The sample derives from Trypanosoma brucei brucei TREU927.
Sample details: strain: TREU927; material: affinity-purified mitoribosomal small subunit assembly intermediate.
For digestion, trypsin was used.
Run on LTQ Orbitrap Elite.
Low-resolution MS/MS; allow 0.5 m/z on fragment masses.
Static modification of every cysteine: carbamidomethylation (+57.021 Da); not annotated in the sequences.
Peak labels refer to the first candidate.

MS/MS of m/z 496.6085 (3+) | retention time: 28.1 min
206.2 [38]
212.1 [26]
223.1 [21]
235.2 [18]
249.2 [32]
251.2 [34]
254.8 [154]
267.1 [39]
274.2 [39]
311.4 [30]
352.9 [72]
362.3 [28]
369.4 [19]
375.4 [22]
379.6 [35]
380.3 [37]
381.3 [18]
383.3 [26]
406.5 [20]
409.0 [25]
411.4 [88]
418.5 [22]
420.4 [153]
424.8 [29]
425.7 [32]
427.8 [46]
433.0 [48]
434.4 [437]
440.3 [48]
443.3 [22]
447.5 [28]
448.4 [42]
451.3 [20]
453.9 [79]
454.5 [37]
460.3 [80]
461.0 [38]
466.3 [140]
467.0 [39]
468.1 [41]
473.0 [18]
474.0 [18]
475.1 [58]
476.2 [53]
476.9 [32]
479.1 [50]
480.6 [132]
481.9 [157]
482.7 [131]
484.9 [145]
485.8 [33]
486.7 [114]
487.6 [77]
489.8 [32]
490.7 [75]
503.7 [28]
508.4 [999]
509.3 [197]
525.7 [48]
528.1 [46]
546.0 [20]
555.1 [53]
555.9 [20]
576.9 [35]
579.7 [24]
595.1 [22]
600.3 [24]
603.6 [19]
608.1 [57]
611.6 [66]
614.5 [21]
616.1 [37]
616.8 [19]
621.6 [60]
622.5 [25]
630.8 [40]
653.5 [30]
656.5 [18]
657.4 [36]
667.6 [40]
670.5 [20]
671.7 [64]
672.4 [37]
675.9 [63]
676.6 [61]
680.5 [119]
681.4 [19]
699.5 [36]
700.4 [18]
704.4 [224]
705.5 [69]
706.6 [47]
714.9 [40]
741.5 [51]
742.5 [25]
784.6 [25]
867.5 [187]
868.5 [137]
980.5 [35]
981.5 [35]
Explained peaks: 254.8 is y4 2+; 267.1 is b2; 274.2 is y2; 380.3 is b3; 411.4 is y3; 434.4 is b7 2+; 481.9 is b8-H2O 2+; 508.4 is y4; 509.3 is y4 iso1; 621.6 is y5; 622.5 is y5 iso1; 704.4 is b6; 705.5 is b6 iso1; 784.6 is y6; 867.5 is b7; 980.5 is b8
Plausible peptides:
* HEILPNYLPHVR, probability 0.99
Molecular formula: C69H106N20O17; Calculated mass: 1486.8045 Da; Precursor mass error: -0.5 ppm; Intensity explained: 42%; Backbone bonds with an ion: 7 of 11